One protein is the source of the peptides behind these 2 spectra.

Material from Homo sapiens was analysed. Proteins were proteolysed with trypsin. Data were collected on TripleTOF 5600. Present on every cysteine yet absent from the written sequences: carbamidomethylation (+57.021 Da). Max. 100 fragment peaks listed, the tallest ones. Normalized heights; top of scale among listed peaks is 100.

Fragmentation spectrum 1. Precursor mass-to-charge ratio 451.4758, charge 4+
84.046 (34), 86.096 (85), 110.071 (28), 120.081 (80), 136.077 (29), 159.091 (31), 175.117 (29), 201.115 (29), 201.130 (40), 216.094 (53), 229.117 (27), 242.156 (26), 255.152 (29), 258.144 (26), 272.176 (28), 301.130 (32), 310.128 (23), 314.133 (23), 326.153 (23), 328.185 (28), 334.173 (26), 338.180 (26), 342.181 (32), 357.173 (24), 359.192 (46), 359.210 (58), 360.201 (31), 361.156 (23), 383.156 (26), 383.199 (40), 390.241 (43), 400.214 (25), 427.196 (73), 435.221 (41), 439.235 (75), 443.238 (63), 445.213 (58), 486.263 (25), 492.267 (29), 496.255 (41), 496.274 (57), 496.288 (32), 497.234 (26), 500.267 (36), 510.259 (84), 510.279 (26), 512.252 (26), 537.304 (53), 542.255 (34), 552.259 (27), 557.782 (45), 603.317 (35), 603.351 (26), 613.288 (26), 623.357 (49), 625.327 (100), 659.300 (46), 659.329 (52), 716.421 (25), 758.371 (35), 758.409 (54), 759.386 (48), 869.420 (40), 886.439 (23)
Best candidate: TNTQPFDLQVYHPSR, 99%
Annotation:
175.117 → y1 +R
359.210 → y3 +PS
496.255 → y4 +H
659.329 → y5 +Y
758.409 → y6 +V
886.439 → y7 +Q
500.267 → y8(2+) +L
557.782 → y9(2+) +D
216.094 → b2 +TN
445.213 → b4 +TQ
542.255 → b5 +P
342.181 → y3-NH3
869.420 → y7-NH3
435.221 → y7-NH3(2+)
427.196 → b4-H2O
357.173 → int. DLQ
86.096 → imm L/I
110.071 → imm H
120.081 → imm F
136.077 → imm Y

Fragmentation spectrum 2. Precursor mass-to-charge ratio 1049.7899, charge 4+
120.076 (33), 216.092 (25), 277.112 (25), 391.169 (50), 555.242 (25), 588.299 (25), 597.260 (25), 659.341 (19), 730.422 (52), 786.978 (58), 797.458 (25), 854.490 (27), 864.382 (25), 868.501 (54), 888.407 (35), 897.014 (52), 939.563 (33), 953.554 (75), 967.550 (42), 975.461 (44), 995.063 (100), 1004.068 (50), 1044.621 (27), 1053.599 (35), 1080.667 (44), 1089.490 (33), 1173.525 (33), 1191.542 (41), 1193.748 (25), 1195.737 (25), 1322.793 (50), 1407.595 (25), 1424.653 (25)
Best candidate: GRQTIIQGILIEHLYGLTVFENYLYATNSDNANAQQK, 99%
Annotation:
588.299 → y5
659.341 → y6 +A
888.407 → y8 +DN
975.461 → y9 +S
1089.490 → y10 +N
1424.653 → y13 +YAT
797.458 → b7
854.490 → b8 +G
967.550 → b9 +I
1080.667 → b10 +L
1193.748 → b11 +I
1322.793 → b12 +E
730.422 → b13(2+) +H
786.978 → b14(2+) +L
868.501 → b15(2+) +Y
897.014 → b16(2+) +G
953.554 → b17(2+) +L
1004.068 → b18(2+) +T
1053.599 → b19(2+) +V
1173.525 → y11-NH3
1407.595 → y13-NH3
995.063 → b18-H2O(2+)
1044.621 → b19-H2O(2+)

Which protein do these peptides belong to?
Prolow-density lipoprotein receptor-related protein 1 (LRP1, Q07954).